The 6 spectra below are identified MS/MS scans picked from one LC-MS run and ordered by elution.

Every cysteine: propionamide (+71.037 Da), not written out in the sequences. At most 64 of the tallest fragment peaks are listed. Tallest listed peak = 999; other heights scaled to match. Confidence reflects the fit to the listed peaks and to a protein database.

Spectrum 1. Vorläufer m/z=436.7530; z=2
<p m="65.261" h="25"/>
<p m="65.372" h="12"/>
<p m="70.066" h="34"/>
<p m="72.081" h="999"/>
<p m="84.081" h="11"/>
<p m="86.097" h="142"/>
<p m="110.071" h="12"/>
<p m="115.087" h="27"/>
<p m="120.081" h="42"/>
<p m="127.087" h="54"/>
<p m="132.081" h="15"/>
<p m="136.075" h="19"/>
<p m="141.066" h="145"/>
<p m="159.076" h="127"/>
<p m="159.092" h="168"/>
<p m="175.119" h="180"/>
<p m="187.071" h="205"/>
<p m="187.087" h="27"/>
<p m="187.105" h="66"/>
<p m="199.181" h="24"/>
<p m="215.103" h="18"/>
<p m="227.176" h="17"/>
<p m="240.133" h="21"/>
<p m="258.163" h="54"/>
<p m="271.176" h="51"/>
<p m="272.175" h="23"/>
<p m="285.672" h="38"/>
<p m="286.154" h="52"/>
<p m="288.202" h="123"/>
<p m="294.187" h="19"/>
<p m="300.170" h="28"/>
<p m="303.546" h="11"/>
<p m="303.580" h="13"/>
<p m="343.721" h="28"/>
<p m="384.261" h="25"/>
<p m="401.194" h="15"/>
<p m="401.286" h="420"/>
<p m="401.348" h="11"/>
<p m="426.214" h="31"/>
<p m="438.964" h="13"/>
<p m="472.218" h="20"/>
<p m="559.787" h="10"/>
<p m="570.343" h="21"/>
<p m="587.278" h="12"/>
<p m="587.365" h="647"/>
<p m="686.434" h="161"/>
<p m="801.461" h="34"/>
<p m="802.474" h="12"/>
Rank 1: ADVWLIR (confidence 99%)
Monoisotopic mass: 871.4916 Da; Bond coverage: 6 of 6; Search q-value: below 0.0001
Fragment ions:
<p m="65.261" h="25"/> none
<p m="65.372" h="12"/> none
<p m="70.066" h="34"/> none
<p m="72.081" h="999"/> imm V
<p m="84.081" h="11"/> none
<p m="86.097" h="142"/> imm L/I
<p m="110.071" h="12"/> none
<p m="115.087" h="27"/> none
<p m="120.081" h="42"/> none
<p m="127.087" h="54"/> none
<p m="132.081" h="15"/> none
<p m="136.075" h="19"/> none
<p m="141.066" h="145"/> none
<p m="159.076" h="127"/> a2
<p m="159.092" h="168"/> imm W
<p m="175.119" h="180"/> y1
<p m="187.071" h="205"/> b2
<p m="187.087" h="27"/> none
<p m="187.105" h="66"/> none
<p m="199.181" h="24"/> int(LI-CO)
<p m="215.103" h="18"/> int(DV)
<p m="227.176" h="17"/> int(LI)
<p m="240.133" h="21"/> none
<p m="258.163" h="54"/> none
<p m="271.176" h="51"/> y2-NH3
<p m="272.175" h="23"/> int(WL-CO)
<p m="285.672" h="38"/> y4-NH3(2+)
<p m="286.154" h="52"/> int(VW)
<p m="288.202" h="123"/> y2
<p m="294.187" h="19"/> y4(2+)
<p m="300.170" h="28"/> int(WL)
<p m="303.546" h="11"/> none
<p m="303.580" h="13"/> none
<p m="343.721" h="28"/> y5(2+)
<p m="384.261" h="25"/> y3-NH3
<p m="401.194" h="15"/> none
<p m="401.286" h="420"/> y3
<p m="401.348" h="11"/> none
<p m="426.214" h="31"/> none
<p m="438.964" h="13"/> none
<p m="472.218" h="20"/> b4
<p m="559.787" h="10"/> none
<p m="570.343" h="21"/> y4-NH3
<p m="587.278" h="12"/> none
<p m="587.365" h="647"/> y4
<p m="686.434" h="161"/> y5
<p m="801.461" h="34"/> y6
<p m="802.474" h="12"/> none

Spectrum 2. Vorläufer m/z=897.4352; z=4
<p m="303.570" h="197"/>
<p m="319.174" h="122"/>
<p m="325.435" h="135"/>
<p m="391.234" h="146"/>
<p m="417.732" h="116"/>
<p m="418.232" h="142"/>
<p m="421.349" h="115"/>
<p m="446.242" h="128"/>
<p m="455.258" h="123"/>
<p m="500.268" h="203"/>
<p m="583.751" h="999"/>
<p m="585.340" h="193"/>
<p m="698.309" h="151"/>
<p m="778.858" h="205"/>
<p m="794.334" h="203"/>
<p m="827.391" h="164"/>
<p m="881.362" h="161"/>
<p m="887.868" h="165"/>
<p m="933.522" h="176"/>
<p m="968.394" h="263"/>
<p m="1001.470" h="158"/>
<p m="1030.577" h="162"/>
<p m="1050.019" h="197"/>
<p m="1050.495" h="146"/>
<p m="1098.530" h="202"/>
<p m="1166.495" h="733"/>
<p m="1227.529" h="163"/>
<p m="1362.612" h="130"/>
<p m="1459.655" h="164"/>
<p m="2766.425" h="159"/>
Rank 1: ELSGLPSGPSAGSGPPPPPPGPPPPPVPTSSGSDDSASR (confidence 90%)
Monoisotopic mass: 3585.7223 Da; Bond coverage: 12 of 38; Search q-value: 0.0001
Fragment ions:
<p m="303.570" h="197"/> none
<p m="319.174" h="122"/> none
<p m="325.435" h="135"/> none
<p m="391.234" h="146"/> int(PPPV)
<p m="417.732" h="116"/> none
<p m="418.232" h="142"/> none
<p m="421.349" h="115"/> none
<p m="446.242" h="128"/> int(PPPPG)
<p m="455.258" h="123"/> none
<p m="500.268" h="203"/> b5
<p m="583.751" h="999"/> y12(2+)
<p m="585.340" h="193"/> int(PPPPPV)
<p m="698.309" h="151"/> none
<p m="778.858" h="205"/> y16(2+)
<p m="794.334" h="203"/> y8
<p m="827.391" h="164"/> y17(2+)
<p m="881.362" h="161"/> y9
<p m="887.868" h="165"/> none
<p m="933.522" h="176"/> none
<p m="968.394" h="263"/> y10
<p m="1001.470" h="158"/> y21(2+)
<p m="1030.577" h="162"/> none
<p m="1050.019" h="197"/> y22(2+)
<p m="1050.495" h="146"/> none
<p m="1098.530" h="202"/> y23(2+)
<p m="1166.495" h="733"/> y12
<p m="1227.529" h="163"/> none
<p m="1362.612" h="130"/> y14
<p m="1459.655" h="164"/> y15
<p m="2766.425" h="159"/> none

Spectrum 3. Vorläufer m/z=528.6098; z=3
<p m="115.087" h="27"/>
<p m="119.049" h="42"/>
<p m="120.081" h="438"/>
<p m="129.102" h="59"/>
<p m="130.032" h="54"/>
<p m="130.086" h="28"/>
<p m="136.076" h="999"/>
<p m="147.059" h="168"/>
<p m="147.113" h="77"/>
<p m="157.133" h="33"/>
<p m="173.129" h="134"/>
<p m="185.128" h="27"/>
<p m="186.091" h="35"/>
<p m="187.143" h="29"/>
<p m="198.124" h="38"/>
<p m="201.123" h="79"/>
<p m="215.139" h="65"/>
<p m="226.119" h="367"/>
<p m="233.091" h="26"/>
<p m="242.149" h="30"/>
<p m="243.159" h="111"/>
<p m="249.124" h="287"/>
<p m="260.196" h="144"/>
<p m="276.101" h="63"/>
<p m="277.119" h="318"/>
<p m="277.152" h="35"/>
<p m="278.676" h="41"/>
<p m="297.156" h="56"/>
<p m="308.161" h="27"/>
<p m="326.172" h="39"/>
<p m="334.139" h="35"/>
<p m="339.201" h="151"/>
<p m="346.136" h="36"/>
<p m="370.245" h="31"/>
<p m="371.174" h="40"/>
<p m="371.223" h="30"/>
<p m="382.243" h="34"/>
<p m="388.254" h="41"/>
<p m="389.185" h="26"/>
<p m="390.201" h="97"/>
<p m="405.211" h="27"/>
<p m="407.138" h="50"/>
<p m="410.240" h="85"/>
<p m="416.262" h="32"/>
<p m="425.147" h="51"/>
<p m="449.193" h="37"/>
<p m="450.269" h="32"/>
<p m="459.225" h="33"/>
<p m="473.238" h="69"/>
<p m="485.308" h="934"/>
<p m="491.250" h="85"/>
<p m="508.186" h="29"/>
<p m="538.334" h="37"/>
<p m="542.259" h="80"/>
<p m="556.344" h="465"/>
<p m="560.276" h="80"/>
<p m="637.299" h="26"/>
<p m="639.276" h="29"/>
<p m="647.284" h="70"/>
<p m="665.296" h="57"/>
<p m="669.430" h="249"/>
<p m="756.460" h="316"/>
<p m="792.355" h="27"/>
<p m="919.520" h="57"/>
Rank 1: FELTCYSLAPQIK (confidence 99%)
Monoisotopic mass: 1582.8065 Da; Bond coverage: 11 of 12; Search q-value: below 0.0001
Fragment ions:
<p m="115.087" h="27"/> none
<p m="119.049" h="42"/> none
<p m="120.081" h="438"/> imm F
<p m="129.102" h="59"/> y1-H2O
<p m="130.032" h="54"/> none
<p m="130.086" h="28"/> y1-NH3
<p m="136.076" h="999"/> imm Y
<p m="147.059" h="168"/> none
<p m="147.113" h="77"/> y1
<p m="157.133" h="33"/> int(LA-CO)
<p m="173.129" h="134"/> int(SL-CO)
<p m="185.128" h="27"/> int(LA)
<p m="186.091" h="35"/> none
<p m="187.143" h="29"/> int(LT-CO)
<p m="198.124" h="38"/> int(PQ-CO)
<p m="201.123" h="79"/> int(SL)
<p m="215.139" h="65"/> int(LT)
<p m="226.119" h="367"/> int(PQ)
<p m="233.091" h="26"/> none
<p m="242.149" h="30"/> int(QI)
<p m="243.159" h="111"/> y4(2+)
<p m="249.124" h="287"/> a2
<p m="260.196" h="144"/> y2
<p m="276.101" h="63"/> int(TC)
<p m="277.119" h="318"/> b2
<p m="277.152" h="35"/> none
<p m="278.676" h="41"/> y5(2+)
<p m="297.156" h="56"/> int(APQ)
<p m="308.161" h="27"/> none
<p m="326.172" h="39"/> none
<p m="334.139" h="35"/> none
<p m="339.201" h="151"/> int(PQI)
<p m="346.136" h="36"/> none
<p m="370.245" h="31"/> y3-H2O
<p m="371.174" h="40"/> int(LTC-H2O)
<p m="371.223" h="30"/> none
<p m="382.243" h="34"/> none
<p m="388.254" h="41"/> y3
<p m="389.185" h="26"/> int(LTC)
<p m="390.201" h="97"/> b3
<p m="405.211" h="27"/> none
<p m="407.138" h="50"/> int(CYS-H2O)
<p m="410.240" h="85"/> int(LAPQ)
<p m="416.262" h="32"/> none
<p m="425.147" h="51"/> int(CYS)
<p m="449.193" h="37"/> none
<p m="450.269" h="32"/> none
<p m="459.225" h="33"/> none
<p m="473.238" h="69"/> b4-H2O
<p m="485.308" h="934"/> y4
<p m="491.250" h="85"/> b4
<p m="508.186" h="29"/> none
<p m="538.334" h="37"/> none
<p m="542.259" h="80"/> none
<p m="556.344" h="465"/> y5
<p m="560.276" h="80"/> none
<p m="637.299" h="26"/> a5
<p m="639.276" h="29"/> none
<p m="647.284" h="70"/> b5-H2O
<p m="665.296" h="57"/> b5
<p m="669.430" h="249"/> y6
<p m="756.460" h="316"/> y7
<p m="792.355" h="27"/> none
<p m="919.520" h="57"/> y8

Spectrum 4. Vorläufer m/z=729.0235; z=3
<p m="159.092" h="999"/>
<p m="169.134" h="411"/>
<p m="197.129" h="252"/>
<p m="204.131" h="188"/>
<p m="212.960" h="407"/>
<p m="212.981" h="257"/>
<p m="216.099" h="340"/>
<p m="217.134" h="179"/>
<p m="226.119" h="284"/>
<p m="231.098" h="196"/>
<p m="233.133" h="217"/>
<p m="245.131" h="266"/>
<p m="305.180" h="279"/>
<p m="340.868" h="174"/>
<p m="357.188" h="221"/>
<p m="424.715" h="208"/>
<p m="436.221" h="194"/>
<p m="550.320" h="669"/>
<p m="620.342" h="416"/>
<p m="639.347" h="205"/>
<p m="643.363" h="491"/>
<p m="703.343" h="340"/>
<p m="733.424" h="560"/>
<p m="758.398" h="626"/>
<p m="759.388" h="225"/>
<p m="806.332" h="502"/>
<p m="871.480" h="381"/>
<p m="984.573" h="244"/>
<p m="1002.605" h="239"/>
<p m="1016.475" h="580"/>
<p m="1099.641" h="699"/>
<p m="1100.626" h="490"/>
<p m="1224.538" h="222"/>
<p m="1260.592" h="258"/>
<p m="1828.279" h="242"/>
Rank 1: KADCTITM(ox)ADSDLLALMTGK (confidence 90%)
Monoisotopic mass: 2184.0476 Da; Bond coverage: 6 of 19; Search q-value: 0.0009
Fragment ions:
<p m="159.092" h="999"/> none
<p m="169.134" h="411"/> none
<p m="197.129" h="252"/> none
<p m="204.131" h="188"/> y2
<p m="212.960" h="407"/> none
<p m="212.981" h="257"/> none
<p m="216.099" h="340"/> none
<p m="217.134" h="179"/> none
<p m="226.119" h="284"/> none
<p m="231.098" h="196"/> none
<p m="233.133" h="217"/> none
<p m="245.131" h="266"/> none
<p m="305.180" h="279"/> y3
<p m="340.868" h="174"/> none
<p m="357.188" h="221"/> none
<p m="424.715" h="208"/> none
<p m="436.221" h="194"/> y4
<p m="550.320" h="669"/> none
<p m="620.342" h="416"/> y6
<p m="639.347" h="205"/> none
<p m="643.363" h="491"/> none
<p m="703.343" h="340"/> b6
<p m="733.424" h="560"/> y7
<p m="758.398" h="626"/> none
<p m="759.388" h="225"/> none
<p m="806.332" h="502"/> none
<p m="871.480" h="381"/> none
<p m="984.573" h="244"/> none
<p m="1002.605" h="239"/> none
<p m="1016.475" h="580"/> none
<p m="1099.641" h="699"/> none
<p m="1100.626" h="490"/> none
<p m="1224.538" h="222"/> none
<p m="1260.592" h="258"/> none
<p m="1828.279" h="242"/> none

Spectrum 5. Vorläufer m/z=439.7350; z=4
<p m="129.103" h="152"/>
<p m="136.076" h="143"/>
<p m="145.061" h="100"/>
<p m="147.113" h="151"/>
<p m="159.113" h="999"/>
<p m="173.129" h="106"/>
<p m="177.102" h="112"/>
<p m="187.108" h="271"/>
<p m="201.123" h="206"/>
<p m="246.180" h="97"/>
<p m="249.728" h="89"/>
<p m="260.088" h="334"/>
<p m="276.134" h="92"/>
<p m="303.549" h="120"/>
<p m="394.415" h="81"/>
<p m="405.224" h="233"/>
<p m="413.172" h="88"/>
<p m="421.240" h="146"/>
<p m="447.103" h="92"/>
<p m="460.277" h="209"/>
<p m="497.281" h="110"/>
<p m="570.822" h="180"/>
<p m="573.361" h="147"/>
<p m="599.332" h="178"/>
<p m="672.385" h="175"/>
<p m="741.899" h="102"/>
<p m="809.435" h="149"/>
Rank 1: SVSGDLGFAIHHIFQK (confidence 99%)
Monoisotopic mass: 1754.9104 Da; Bond coverage: 8 of 15; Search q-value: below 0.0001
Fragment ions:
<p m="129.103" h="152"/> y1-H2O
<p m="136.076" h="143"/> none
<p m="145.061" h="100"/> int(SG)
<p m="147.113" h="151"/> y1
<p m="159.113" h="999"/> a2
<p m="173.129" h="106"/> none
<p m="177.102" h="112"/> none
<p m="187.108" h="271"/> b2
<p m="201.123" h="206"/> none
<p m="246.180" h="97"/> none
<p m="249.728" h="89"/> none
<p m="260.088" h="334"/> int(SGD)
<p m="276.134" h="92"/> int(FQ)
<p m="303.549" h="120"/> none
<p m="394.415" h="81"/> none
<p m="405.224" h="233"/> y6(2+)
<p m="413.172" h="88"/> none
<p m="421.240" h="146"/> none
<p m="447.103" h="92"/> none
<p m="460.277" h="209"/> none
<p m="497.281" h="110"/> y8(2+)
<p m="570.822" h="180"/> y9(2+)
<p m="573.361" h="147"/> none
<p m="599.332" h="178"/> y10(2+)
<p m="672.385" h="175"/> y5
<p m="741.899" h="102"/> y13(2+)
<p m="809.435" h="149"/> y6

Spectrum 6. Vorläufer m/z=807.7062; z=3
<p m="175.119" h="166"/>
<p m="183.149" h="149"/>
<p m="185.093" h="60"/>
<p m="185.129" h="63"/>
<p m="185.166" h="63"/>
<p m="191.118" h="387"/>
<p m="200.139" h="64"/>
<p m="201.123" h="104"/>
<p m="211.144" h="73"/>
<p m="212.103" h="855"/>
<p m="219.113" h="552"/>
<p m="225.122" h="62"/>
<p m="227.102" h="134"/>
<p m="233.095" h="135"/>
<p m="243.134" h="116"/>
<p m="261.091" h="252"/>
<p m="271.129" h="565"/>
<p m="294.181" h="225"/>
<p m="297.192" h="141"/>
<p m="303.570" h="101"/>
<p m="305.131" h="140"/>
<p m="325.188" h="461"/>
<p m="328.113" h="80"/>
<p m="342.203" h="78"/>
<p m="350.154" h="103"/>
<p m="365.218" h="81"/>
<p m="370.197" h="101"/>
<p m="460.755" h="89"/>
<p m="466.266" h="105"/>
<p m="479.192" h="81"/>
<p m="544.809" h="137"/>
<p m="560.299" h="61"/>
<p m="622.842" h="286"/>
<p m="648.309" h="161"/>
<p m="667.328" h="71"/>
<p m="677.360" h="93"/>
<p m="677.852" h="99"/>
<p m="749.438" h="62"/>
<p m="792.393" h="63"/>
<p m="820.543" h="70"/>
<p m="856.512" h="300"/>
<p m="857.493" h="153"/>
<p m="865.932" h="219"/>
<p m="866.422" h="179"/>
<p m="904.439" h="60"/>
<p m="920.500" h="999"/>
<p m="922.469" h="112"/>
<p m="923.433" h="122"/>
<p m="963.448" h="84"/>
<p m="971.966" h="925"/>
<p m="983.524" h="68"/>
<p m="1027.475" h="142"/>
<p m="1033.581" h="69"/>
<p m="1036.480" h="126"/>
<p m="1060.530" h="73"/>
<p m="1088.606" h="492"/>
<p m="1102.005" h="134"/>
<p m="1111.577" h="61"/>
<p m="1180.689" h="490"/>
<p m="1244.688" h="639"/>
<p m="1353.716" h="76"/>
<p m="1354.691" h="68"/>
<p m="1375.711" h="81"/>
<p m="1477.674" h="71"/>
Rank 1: FAMEPDDFDADALRDFVTAFK (confidence 99%)
Monoisotopic mass: 2420.0995 Da; Bond coverage: 10 of 20; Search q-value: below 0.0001
Fragment ions:
<p m="175.119" h="166"/> none
<p m="183.149" h="149"/> none
<p m="185.093" h="60"/> none
<p m="185.129" h="63"/> none
<p m="185.166" h="63"/> none
<p m="191.118" h="387"/> a2
<p m="200.139" h="64"/> none
<p m="201.123" h="104"/> none
<p m="211.144" h="73"/> none
<p m="212.103" h="855"/> none
<p m="219.113" h="552"/> b2
<p m="225.122" h="62"/> y4-NH3(2+)
<p m="227.102" h="134"/> none
<p m="233.095" h="135"/> none
<p m="243.134" h="116"/> none
<p m="261.091" h="252"/> none
<p m="271.129" h="565"/> none
<p m="294.181" h="225"/> y2
<p m="297.192" h="141"/> none
<p m="303.570" h="101"/> none
<p m="305.131" h="140"/> none
<p m="325.188" h="461"/> none
<p m="328.113" h="80"/> int(PDD)
<p m="342.203" h="78"/> none
<p m="350.154" h="103"/> b3
<p m="365.218" h="81"/> y3
<p m="370.197" h="101"/> none
<p m="460.755" h="89"/> none
<p m="466.266" h="105"/> y4
<p m="479.192" h="81"/> b4
<p m="544.809" h="137"/> none
<p m="560.299" h="61"/> none
<p m="622.842" h="286"/> none
<p m="648.309" h="161"/> none
<p m="667.328" h="71"/> none
<p m="677.360" h="93"/> y12(2+)
<p m="677.852" h="99"/> none
<p m="749.438" h="62"/> none
<p m="792.393" h="63"/> none
<p m="820.543" h="70"/> none
<p m="856.512" h="300"/> none
<p m="857.493" h="153"/> none
<p m="865.932" h="219"/> y15(2+)
<p m="866.422" h="179"/> none
<p m="904.439" h="60"/> none
<p m="920.500" h="999"/> none
<p m="922.469" h="112"/> none
<p m="923.433" h="122"/> y16(2+)
<p m="963.448" h="84"/> y17-NH3(2+)
<p m="971.966" h="925"/> y17(2+)
<p m="983.524" h="68"/> y8
<p m="1027.475" h="142"/> y18-H2O(2+)
<p m="1033.581" h="69"/> none
<p m="1036.480" h="126"/> y18(2+)
<p m="1060.530" h="73"/> none
<p m="1088.606" h="492"/> none
<p m="1102.005" h="134"/> y19(2+)
<p m="1111.577" h="61"/> none
<p m="1180.689" h="490"/> none
<p m="1244.688" h="639"/> none
<p m="1353.716" h="76"/> y12
<p m="1354.691" h="68"/> none
<p m="1375.711" h="81"/> none
<p m="1477.674" h="71"/> none

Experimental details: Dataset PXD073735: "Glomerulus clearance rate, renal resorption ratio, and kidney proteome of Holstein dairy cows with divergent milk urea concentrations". The sample analysed here came from Bos taurus. Experimental condition: strain: German Holstein; material: kidney cortex and medulla; medium: total mixed ration, 15% crude protein. For digestion, trypsin was used. The instrument used was Q Exactive HF.